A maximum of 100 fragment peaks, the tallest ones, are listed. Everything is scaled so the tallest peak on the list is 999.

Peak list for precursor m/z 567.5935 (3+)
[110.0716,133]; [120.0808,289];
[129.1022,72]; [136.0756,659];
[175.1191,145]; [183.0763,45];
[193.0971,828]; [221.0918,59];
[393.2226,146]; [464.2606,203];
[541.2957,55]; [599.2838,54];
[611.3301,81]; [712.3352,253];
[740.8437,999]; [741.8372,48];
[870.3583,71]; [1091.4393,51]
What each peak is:
740.8437  y13^2+
193.0971  a2
136.0756  immonium Y
120.0808  immonium F
712.3352  y12^2+
464.2606  y4
393.2226  y3
175.1191  y1
611.3301  y5
221.0918  b2
599.2838  y10^2+
Best candidate: GYGPERGEEDFAAFR 99%
Mods: none | Precursor error: -0.2 ppm | Cleavages seen: 7 of 14 | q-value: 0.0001 | Protein: Endonuclease 8-like 1 (Neil1, Q8K4Q6) | Location: 243-257 | Species: Mus musculus | Stretches of unproven order: G1-Y2, P4-E5, R6-D10, A13-F14

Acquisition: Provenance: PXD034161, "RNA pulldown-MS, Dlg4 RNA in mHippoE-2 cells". Sample species: Mus musculus. The study seeks RNA-binding proteins that prefer m6A-modified RNA, using a biotinylated RNA bait from a known m6A site in the Dlg4 (PSD-95) mRNA 3'-UTR. Lysates of a mouse hippocampal cell line were pulled down with m6A-RNA, unmodified A-RNA or no RNA, and the eluates were compared by proteomics. The sample: strain: mHippoE-2; material: hippocampal cell line lysate; extract: RNA pulldown, streptavidin-agarose, biotin elution. Digestion was done with trypsin. Measured on Q Exactive HF.